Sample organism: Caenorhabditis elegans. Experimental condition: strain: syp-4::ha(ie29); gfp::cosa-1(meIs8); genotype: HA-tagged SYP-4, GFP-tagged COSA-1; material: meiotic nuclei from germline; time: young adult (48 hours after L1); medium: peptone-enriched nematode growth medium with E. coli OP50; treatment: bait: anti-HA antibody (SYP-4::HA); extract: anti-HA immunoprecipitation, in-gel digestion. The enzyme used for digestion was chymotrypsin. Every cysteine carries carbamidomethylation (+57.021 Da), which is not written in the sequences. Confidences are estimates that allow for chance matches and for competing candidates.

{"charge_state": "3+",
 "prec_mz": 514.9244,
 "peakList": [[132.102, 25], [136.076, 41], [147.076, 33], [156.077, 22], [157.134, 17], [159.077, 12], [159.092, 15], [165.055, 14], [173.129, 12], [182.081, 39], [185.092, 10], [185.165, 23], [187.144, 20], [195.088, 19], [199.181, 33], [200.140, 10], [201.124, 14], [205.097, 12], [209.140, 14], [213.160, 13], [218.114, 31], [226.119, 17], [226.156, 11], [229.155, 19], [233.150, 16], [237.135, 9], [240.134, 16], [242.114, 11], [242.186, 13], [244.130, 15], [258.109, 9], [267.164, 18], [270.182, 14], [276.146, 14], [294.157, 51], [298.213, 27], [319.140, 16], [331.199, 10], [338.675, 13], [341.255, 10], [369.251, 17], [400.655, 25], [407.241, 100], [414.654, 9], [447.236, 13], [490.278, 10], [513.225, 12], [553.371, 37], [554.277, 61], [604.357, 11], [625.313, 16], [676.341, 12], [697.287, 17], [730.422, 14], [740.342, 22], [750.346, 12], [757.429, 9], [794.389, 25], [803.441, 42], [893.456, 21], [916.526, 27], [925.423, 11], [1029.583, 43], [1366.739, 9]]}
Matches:
* HGVIM(+15.99)ADANKEQTL, 99%
Formula: C64H107N19O23S
Mass error: +0.4 ppm
Intensity explained: 29%
Protein match: Probable methylmalonate-semialdehyde/malonate-semialdehyde dehydrogenase [acylating], mitochondrial (alh-8, P52713)
Species: Caenorhabditis elegans
Measured neutral mass: 1541.751 Da
Marked peaks: {"y1": 132.102, "b2": 195.088, "y2": 233.150, "internal-ADA": 258.109, "internal-GVI": 270.182, "b3-H2O": 276.146, "b3": 294.157, "b4": 407.241, "b5-CH4SO": 490.278, "b5": 554.277, "b6": 625.313, "b7-CH4SO": 676.341, "b7": 740.342, "b9": 925.423}